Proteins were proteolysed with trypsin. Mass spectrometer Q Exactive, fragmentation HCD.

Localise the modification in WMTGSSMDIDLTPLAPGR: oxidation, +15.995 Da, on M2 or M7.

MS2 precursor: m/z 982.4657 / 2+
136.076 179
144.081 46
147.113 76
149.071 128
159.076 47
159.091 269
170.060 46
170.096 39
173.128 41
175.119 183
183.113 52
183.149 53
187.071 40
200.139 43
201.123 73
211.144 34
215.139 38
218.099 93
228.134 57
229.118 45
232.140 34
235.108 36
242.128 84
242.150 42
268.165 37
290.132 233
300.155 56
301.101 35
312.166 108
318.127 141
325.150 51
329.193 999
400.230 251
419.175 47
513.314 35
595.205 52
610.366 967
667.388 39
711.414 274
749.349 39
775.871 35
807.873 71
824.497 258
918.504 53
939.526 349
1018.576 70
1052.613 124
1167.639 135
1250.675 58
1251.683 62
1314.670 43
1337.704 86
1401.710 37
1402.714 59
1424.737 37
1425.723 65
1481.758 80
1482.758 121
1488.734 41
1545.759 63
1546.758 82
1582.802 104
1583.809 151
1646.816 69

WMTGSSM[Oxidation]DIDLTPLAPGR, modified at M7. Ion(s) b2 at 318.127, y15 at 1545.759 and y16 at 1646.816: match for M7, no match for M2.

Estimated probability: 99%
Marked peaks:
175.119 y1
232.140 y2
329.193 y3
400.230 y4
513.314 y5
610.366 y6
711.414 y7
824.497 y8
939.526 y9
1052.613 y10
1167.639 y11
1314.670 y12
1401.710 y13
1488.734 y14
1545.759 y15
1646.816 y16
318.127 b2
419.175 b3
312.166 y3-NH3
1250.675 y12-CH4SO
1337.704 y13-CH4SO
1424.737 y14-CH4SO
1481.758 y15-CH4SO
1582.802 y16-CH4SO
290.132 a2
159.076 internal TG
183.149 internal PL-CO
201.123 internal DI-CO
211.144 internal PL
215.139 internal LT
229.118 internal DI
159.091 immonium W
1251.683 y12-CH4SO M+1
1402.714 y13 M+1
1482.758 y15-CH4SO M+1
1546.758 y15 M+1
1583.809 y16-CH4SO M+1